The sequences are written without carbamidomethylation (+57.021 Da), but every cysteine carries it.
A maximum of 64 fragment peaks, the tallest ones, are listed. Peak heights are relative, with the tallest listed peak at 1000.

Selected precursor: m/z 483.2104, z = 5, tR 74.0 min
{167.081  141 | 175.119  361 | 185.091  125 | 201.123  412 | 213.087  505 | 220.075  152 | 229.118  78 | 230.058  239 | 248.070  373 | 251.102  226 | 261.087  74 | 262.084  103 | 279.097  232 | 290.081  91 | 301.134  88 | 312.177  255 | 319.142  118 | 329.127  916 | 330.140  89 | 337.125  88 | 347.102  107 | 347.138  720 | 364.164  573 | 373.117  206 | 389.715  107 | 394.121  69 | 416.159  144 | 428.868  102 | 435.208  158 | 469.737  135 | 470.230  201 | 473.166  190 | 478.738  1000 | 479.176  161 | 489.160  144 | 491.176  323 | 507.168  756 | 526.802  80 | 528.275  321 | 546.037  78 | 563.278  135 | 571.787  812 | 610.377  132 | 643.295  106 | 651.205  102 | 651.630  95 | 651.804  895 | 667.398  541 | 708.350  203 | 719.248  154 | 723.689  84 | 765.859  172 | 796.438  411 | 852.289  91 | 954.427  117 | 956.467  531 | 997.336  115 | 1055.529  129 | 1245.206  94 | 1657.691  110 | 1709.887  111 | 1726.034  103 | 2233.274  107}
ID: CSVCPDYDLCSVCEGKGLHR (0.99)
Modifications: only the fixed ones; Chemical formula: C97H154N30O34S4; Precursor error: +1.2 ppm; Source protein: Sequestosome-1 (SQSTM1, Q13501); Position in protein: 142-161; Organism: Homo sapiens; Neutral mass: 2411.016 Da
Ions assigned: {"y1": 175.12, "internal PD-CO": 185.09, "internal DL-CO": 201.12, "internal PD": 213.09, "a2": 220.08, "internal DL": 229.12, "b2-H2O": 230.06, "b2": 248.07, "internal DY-CO": 251.10, "internal CE-CO": 262.08, "internal DY": 279.10, "internal CE": 290.08, "y2": 312.18, "a3": 319.14, "b3-H2O": 329.13, "internal CEG": 347.10, "b3": 347.14, "internal CPD": 373.12, "y7-H2O²⁺": 389.72, "internal DYD": 394.12, "y8-H2O²⁺": 469.74, "y8-NH3²⁺": 470.23, "y8²⁺": 478.74, "a4": 479.18, "b4-H2O": 489.16, "internal PDYD": 491.18, "b4": 507.17, "y9²⁺": 528.28, "y10-NH3²⁺": 563.28, "y10²⁺": 571.79, "y5": 610.38, "y11-NH3²⁺": 643.30, "y11²⁺": 651.80, "y6": 667.40, "y12²⁺": 708.35, "b6": 719.25, "y13²⁺": 765.86, "y7": 796.44, "y8": 956.47, "b8": 997.34, "y9": 1055.53}

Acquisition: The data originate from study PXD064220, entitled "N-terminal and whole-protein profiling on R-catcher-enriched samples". organism=Homo sapiens. Digestion: trypsin. The spectra come from Q Exactive, and fragmentation was by HCD.